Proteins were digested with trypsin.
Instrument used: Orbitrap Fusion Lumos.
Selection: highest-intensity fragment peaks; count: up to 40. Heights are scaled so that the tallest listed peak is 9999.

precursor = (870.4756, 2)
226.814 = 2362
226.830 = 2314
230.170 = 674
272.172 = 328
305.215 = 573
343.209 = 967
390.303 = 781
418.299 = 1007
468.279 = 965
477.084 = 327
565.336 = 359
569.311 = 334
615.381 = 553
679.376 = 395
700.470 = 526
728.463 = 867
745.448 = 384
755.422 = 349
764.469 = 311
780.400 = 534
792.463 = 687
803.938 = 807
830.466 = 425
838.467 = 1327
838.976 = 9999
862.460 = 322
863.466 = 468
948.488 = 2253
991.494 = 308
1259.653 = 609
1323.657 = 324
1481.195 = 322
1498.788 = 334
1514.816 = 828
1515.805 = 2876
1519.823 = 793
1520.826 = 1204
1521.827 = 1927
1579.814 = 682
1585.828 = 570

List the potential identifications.
[+304.2071]-LM[+15.9949]NLPAPNPEAPR - almost certain

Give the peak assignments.
y2	272.172
intact tag	305.215
y3	343.209
a1	390.303
b1	418.299
b2	565.336
y5	569.311
b3-CH4SO	615.381
b3	679.376
b4-CH4SO	728.463
a4	764.469
y7	780.400
b4	792.463
y9	948.488

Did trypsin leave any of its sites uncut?
No site was missed.